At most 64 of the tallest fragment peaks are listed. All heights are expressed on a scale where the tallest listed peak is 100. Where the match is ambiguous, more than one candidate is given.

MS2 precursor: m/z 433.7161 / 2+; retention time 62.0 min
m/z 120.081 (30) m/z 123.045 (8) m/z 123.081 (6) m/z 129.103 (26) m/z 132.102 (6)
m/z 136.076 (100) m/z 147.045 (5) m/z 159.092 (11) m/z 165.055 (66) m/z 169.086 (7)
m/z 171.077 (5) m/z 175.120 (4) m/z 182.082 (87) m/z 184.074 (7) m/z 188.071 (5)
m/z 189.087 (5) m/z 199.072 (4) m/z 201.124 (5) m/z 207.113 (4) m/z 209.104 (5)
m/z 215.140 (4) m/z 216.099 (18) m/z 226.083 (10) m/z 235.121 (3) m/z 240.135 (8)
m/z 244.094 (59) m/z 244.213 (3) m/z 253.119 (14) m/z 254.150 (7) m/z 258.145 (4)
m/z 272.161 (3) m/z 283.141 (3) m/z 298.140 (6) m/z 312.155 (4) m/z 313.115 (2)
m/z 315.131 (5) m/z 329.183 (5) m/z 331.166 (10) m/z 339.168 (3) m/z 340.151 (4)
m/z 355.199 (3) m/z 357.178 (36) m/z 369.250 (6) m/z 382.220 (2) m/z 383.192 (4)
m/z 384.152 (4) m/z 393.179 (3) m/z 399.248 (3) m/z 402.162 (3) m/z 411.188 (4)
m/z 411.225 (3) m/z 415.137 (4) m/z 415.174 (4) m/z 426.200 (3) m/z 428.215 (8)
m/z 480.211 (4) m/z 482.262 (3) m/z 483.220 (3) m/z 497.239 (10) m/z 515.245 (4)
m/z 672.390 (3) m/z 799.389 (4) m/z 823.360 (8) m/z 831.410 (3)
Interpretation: NEIASVAY
Match confidence: 0.99
PTMs: none
Theoretical neutral mass: 865.4181 Da
Error: -0.6 ppm
Matched intensity: 55%
Bonds covered: 6 of 7
Neutral mass: 865.418 Da
Identified fragments:
182.082 → y1
253.119 → y2
244.094 → b2
357.178 → b3
428.215 → b4
515.245 → b5
226.083 → b2-H2O
339.168 → b3-H2O
340.151 → b3-NH3
411.188 → b4-NH3
497.239 → b5-H2O
216.099 → a2
329.183 → a3
240.135 → internal-ASV-H2O
254.150 → internal-IAS-H2O
258.145 → internal-ASV
272.161 → internal-IAS
136.076 → immonium Y

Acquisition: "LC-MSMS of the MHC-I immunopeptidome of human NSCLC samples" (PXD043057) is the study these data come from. The sample derives from Homo sapiens. Sample conditions: material: lung tumor tissue; clinical group: non-small cell lung carcinoma; extract: MHC class I immunoprecipitation (W6/32), eluted peptides. No protease was added before measurement. Data acquired on orbitrap.